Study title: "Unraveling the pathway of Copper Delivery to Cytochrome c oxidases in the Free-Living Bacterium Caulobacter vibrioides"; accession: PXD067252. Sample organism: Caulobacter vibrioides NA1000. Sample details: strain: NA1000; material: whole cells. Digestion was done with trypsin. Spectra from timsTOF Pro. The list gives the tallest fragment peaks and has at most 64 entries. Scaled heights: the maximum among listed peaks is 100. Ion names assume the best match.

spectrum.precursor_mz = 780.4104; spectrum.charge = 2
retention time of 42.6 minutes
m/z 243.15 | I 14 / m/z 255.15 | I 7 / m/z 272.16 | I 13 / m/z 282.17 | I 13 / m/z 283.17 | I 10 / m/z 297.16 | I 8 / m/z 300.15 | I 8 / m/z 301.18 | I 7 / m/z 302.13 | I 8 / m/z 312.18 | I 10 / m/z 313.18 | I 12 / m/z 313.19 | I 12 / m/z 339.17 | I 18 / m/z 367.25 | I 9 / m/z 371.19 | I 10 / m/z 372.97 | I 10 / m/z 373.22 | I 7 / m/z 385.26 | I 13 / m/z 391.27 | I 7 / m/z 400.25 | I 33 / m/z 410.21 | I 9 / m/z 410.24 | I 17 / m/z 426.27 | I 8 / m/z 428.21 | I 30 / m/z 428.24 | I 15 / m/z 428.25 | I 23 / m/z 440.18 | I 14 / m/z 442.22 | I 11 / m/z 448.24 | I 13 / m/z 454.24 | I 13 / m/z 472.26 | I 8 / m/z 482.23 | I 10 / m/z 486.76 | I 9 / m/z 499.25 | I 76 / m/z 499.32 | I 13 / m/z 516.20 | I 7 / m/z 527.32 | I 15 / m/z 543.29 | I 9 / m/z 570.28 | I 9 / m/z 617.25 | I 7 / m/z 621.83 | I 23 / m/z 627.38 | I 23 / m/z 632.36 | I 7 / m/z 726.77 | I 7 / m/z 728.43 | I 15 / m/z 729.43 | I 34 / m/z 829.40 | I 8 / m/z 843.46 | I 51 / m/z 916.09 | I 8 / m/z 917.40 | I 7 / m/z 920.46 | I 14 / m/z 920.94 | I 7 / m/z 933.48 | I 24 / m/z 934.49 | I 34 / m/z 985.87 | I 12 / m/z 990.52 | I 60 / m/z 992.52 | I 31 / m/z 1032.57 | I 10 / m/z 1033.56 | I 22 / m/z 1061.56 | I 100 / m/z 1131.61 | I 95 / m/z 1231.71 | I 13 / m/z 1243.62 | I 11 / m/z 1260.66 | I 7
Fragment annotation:
y3 +LPR 385.26
y5 +IE 627.38
y6 +T 728.43
y7 +D 843.46
y8 +F 990.52
y9 +A 1061.56
y11 +QA 1260.66
b3 +ADL 300.15
b4 +Q 428.21
b5 +A 499.25
b6 +A 570.28
y3-H2O 367.25
y8-H2O(2+) 486.76
y11-NH3 1243.62
y11-H2O(2+) 621.83
b4-H2O 410.21
b5-NH3 482.23
a3 272.16
Top hit: ADLQAAFDTIELPR [99%]
Modified residues: none | Theoretical neutral mass: 1558.7991 Da | Precursor mass error: +4.6 ppm | Matched intensity: 41% | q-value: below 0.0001 | From protein: Translocation and assembly module TamB C-terminal domain-containing protein (CCNA_01676, A0A0H3C8I6) | Residues: 607-620 | Residues the ladder does not order: A1-L3, I10-E11, L12-R14